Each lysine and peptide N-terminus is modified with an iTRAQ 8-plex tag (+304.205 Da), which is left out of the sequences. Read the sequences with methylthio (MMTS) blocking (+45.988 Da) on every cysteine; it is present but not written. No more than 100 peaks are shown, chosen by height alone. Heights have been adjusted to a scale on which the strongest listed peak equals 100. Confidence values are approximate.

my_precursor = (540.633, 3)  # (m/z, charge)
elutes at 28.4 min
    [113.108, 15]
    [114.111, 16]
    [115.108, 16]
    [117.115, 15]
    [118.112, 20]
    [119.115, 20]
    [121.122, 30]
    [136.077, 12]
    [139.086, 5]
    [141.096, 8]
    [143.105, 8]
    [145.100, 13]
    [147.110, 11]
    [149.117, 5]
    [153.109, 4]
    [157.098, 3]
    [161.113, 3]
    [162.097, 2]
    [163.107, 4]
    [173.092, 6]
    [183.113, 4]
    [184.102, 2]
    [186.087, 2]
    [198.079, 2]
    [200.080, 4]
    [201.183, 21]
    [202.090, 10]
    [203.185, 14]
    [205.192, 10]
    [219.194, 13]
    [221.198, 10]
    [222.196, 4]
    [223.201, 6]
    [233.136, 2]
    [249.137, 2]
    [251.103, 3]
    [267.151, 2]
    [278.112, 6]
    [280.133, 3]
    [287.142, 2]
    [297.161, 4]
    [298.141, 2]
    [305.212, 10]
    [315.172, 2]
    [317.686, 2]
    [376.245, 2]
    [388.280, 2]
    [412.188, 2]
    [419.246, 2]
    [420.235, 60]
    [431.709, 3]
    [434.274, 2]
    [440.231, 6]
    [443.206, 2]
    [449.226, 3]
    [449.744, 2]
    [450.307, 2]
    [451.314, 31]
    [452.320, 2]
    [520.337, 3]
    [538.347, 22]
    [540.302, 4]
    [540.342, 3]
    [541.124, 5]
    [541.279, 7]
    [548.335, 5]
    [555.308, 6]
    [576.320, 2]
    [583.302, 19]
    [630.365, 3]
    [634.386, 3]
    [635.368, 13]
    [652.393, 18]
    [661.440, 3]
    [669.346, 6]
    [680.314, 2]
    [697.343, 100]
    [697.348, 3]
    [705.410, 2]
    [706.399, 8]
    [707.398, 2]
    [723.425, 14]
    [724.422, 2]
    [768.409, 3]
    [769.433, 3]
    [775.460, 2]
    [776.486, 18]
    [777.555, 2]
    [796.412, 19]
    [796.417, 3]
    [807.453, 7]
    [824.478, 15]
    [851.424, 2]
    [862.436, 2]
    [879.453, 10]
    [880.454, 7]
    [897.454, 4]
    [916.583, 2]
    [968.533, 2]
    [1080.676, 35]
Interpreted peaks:
420.235  b1
451.314  y1
121.122  reporter
538.347  y2
119.115  reporter
118.112  reporter
796.412  b4
583.302  b2
652.393  y3
115.108  reporter
114.111  reporter
117.115  reporter
113.108  reporter
824.478  y5
723.425  y4
635.368  y3-17
136.077  imm(Y)
305.212  whole tag
879.453  b5-18
706.399  y4-17
880.454  b5-18+i
807.453  y5-17
555.308  a2
669.346  a3
897.454  b5
634.386  y3-18
697.348  b3
520.337  y2-18
680.314  b3-17
452.320  y1+i
705.410  y4-18
707.398  y4-17+i
724.422  y4+i
Peptide: DYNVTANSK
Match confidence: 99%
PTMs: only the fixed ones | Monoisotopic mass: 1618.8776 Da | Intensity explained: 50% | Bonds covered: 8 of 8 | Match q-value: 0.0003 | Protein match: L-lactate dehydrogenase A chain (LDHA, P00338) | Location: 82-90

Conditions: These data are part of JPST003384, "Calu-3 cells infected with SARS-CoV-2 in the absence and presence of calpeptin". The sample material stems from Homo sapiens. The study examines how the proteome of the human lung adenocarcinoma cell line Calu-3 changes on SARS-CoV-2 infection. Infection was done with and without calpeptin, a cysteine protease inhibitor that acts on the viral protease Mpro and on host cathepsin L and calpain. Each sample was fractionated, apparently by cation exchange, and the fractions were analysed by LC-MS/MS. Conditions of this sample: strain: Calu-3; material: cells. Digestion protease: trypsin. The peptides were measured on TripleTOF 5600.